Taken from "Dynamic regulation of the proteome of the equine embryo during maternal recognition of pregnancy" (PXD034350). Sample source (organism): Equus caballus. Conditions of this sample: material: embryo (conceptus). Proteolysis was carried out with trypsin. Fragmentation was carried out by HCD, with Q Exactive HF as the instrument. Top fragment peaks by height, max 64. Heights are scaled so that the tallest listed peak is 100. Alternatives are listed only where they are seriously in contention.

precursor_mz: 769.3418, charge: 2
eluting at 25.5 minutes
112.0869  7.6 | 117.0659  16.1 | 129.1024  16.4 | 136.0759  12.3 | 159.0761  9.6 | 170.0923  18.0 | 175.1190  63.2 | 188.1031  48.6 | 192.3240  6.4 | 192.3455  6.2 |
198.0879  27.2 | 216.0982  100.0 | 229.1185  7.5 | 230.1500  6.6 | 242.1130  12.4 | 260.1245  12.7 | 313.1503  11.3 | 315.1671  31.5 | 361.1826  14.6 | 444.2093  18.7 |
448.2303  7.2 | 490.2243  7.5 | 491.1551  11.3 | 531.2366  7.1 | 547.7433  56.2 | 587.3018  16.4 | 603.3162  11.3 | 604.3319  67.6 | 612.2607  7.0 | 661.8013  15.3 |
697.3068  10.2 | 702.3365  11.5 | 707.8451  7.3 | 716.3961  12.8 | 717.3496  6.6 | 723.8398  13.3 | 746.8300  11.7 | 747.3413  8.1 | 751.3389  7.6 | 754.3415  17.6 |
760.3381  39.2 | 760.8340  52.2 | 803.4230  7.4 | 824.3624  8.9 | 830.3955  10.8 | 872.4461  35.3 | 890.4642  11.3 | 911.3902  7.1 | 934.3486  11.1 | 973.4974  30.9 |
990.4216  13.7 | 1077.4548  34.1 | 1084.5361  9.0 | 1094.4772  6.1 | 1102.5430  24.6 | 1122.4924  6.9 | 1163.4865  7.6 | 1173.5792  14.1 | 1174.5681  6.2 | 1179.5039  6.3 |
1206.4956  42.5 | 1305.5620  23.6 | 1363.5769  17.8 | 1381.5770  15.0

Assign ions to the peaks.
imm R-17 = 112.0869; a(1) = 117.0659; y(1) = 175.1190; a(2) = 188.1031; b(2)-18 = 198.0879; b(2) = 216.0982; int. VE = 229.1185; b(3) = 315.1671; b(4) = 444.2093; int. SC[Carbamidomethyl]QD = 491.1551; b(5) = 531.2366; y(8)(2+) = 547.7433; y(4)-17 = 587.3018; y(4) = 604.3319; y(9)(2+) = 612.2607; y(10)(2+) = 661.8013; y(11)(2+) = 697.3068; y(5)-17 = 702.3365; precursor-18(2+) = 760.3381; precursor-17(2+) = 760.8340; y(6)-17 = 830.3955; b(8) = 934.3486; y(7)-17 = 990.4216; y(8)-17 = 1077.4548; y(8) = 1094.4772; y(9)-17 = 1206.4956; y(10)-17 = 1305.5620; b(11) = 1363.5769

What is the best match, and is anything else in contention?
- [Carbamidomethyl]-SAVESC[Carbamidomethyl]QDSWRR	90%